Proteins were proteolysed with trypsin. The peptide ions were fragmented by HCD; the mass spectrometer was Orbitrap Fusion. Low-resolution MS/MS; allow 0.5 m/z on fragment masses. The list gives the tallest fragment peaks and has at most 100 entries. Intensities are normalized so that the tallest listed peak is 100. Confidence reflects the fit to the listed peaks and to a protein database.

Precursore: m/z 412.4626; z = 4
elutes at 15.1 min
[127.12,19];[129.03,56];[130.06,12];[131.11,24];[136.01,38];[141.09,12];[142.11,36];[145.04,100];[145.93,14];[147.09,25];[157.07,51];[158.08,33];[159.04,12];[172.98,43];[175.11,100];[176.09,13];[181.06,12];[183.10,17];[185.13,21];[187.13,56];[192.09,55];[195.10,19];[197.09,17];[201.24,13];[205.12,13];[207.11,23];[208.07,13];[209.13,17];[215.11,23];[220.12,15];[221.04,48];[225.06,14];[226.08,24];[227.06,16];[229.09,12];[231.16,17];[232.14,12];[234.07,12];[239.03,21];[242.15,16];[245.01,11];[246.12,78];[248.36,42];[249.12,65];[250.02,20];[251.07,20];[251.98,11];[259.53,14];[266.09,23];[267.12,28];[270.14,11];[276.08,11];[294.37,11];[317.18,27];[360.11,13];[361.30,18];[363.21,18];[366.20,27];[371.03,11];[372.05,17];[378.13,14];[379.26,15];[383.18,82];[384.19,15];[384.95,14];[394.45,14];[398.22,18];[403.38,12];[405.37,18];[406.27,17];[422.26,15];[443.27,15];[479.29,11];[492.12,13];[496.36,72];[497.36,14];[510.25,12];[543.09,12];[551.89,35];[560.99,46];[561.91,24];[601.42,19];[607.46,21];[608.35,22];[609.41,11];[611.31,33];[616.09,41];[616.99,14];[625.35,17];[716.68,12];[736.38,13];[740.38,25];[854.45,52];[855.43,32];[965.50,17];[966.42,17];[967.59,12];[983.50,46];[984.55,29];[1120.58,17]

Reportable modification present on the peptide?
Nope.

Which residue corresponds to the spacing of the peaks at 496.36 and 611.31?
The residue mass of aspartate (D) is 115.03, which matches the gap of 114.95.

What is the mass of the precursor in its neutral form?
The m/z less the proton mass (1.00728), all multiplied by 4, is 1645.821 Da.

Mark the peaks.
y1-H2O	157.07
y1	175.11
a2	187.13
y3++	192.09
b2-H2O	197.09
b2	215.11
y2-NH3	229.09
y2	246.12
y3-NH3	366.20
y3	383.18
y3 13C	384.19
y4-NH3	479.29
y4	496.36
y4 13C	497.36
y9++	560.99
y5	611.31
y6	740.38
y7	854.45
y7 13C	855.43
y8	983.50
y8 13C	984.55
y9	1120.58

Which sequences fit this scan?
1. ITALQHENEDLHAR [confident]

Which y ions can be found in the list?
y1, y2, y3, y4, y5, y6, y7, y8 and y9.

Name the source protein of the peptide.
Coiled-coil domain containing 69 (CCDC69, A0A4X1TSQ0), residues 285 to 298.

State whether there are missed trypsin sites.
Missed sites: 0.